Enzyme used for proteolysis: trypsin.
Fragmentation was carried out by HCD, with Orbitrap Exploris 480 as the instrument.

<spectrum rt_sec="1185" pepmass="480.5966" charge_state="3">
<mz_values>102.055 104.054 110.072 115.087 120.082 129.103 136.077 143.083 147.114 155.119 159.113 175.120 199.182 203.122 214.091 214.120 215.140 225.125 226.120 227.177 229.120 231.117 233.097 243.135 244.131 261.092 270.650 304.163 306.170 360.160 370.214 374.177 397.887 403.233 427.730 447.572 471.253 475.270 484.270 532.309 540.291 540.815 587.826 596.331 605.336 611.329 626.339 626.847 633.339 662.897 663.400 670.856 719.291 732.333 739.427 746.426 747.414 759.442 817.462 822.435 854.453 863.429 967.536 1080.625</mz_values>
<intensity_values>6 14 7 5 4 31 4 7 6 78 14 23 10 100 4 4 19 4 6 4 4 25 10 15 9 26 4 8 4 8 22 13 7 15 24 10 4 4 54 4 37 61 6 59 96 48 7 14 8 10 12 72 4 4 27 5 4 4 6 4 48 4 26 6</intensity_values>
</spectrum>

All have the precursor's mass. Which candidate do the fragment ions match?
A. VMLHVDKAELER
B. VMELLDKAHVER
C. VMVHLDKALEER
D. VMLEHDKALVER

Option B.

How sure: 99%
Annotated peaks: a2+ 203.12, y10++ 605.34, y11++ 670.86, y9++ 540.82, y10-H2O++ 596.33, y8++ 484.27, y7+ 854.45, y5+ 611.33, y4+ 540.29, y6+ 739.43, y8+ 967.54, int ME 261.09, b2+ 231.12, y7++ 427.73, y1+ 175.12, y6++ 370.21, int EL-CO 215.14, y3+ 403.23, int EL 243.14, immonium M 104.05, int MEL 374.18, int LL-CO 199.18, y11+++ 447.57, int ME-CO 233.10, int DK 244.13, b11++ 633.34, b3+ 360.16, y2+ 304.16, immonium H 110.07, y9+ 1080.63, immonium E 102.06, y4++ 270.65, int EL-H2O 225.13, int LL 227.18, int LD 229.12, y5++ 306.17, y8-H2O++ 475.27